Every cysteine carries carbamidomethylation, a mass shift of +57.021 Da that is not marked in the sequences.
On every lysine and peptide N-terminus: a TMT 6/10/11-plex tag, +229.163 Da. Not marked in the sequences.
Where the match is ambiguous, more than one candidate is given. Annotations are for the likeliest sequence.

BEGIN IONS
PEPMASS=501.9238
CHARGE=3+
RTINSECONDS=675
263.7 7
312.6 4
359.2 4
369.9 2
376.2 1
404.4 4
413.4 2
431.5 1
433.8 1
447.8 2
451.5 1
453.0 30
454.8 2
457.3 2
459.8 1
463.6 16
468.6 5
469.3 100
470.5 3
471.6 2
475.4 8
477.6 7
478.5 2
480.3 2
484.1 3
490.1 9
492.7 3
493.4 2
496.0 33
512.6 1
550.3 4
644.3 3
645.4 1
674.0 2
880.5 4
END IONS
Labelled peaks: b3-H3PO4++ = 263.7, b3++ = 312.6, y1-NH3 = 359.2, b5++ = 369.9, y2 = 463.6, prec-H3PO4+++ = 469.3, prec-H2O+++ = 496.0, y3 = 550.3, y7 = 880.5
Sequence: RGT[Phospho]GGSESSK
P(correct): 95%
Mods: phosphorylation on T3
Elemental formula: C52[13C]8H105N16[15N]2O24P
Precursor mass error: -0.0 ppm
Explained intensity: 63%
Cleavages seen: 4 of 9
Neutral mass: 1502.750 Da

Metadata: This sample is of Mus musculus origin. Sample conditions: material: striatum; treatment: L-DOPA; extract: phosphopeptide enrichment (Fe-NTA). Proteins were subjected to digestion with trypsin. Setup: Orbitrap Fusion, CID. Fragment m/z values are accurate only to about 0.5.